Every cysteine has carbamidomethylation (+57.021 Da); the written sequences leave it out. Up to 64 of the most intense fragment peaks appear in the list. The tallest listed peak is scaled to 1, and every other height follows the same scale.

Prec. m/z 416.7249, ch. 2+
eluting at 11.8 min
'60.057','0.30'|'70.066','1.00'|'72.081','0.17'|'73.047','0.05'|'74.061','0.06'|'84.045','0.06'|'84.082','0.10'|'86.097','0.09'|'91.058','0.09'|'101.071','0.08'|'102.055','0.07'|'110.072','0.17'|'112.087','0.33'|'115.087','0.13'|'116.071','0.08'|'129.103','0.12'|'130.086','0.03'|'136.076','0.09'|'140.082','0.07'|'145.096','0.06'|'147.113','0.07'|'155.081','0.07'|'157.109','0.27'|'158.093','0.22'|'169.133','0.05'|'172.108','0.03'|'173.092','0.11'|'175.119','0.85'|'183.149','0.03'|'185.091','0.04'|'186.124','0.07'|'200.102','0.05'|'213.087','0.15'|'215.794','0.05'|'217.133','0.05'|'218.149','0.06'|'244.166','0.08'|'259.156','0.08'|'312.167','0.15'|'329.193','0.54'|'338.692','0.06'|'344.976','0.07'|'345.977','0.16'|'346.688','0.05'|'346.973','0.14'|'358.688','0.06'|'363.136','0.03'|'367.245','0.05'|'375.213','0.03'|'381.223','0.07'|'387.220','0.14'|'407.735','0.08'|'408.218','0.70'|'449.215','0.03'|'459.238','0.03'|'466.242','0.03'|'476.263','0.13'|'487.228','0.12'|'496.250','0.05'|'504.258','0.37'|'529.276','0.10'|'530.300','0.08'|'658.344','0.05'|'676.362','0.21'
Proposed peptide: RFAEPGR
How sure: very likely, 90%
Theoretical neutral mass: 831.4351 Da
Backbone bonds with an ion: 4 of 6
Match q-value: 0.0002
Protein match: NADH-quinone oxidoreductase subunit J (nuoJ, Q0RRV9)
Position in protein: 199-205
Observed mass: 831.435 Da
Order taken from the database: R1-F2, P5-G6
Peak identities:
175.119  y1
329.193  y3
529.276  y5
375.213  b3
504.258  b4
658.344  b6
157.109  y1-H2O
158.093  y1-NH3
312.167  y3-NH3
487.228  b4-NH3
476.263  a4
408.218  p-NH3²⁺
155.081  PG internal
70.066  imm. P
84.045  imm. E-H2O
102.055  imm. E
112.087  imm. R-NH3

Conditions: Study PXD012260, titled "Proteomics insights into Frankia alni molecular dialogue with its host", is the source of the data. Species sampled: Frankia alni ACN14a. Experimental condition: strain: ACN14a. The peptides result from digestion with trypsin. Analysis was carried out on Q Exactive.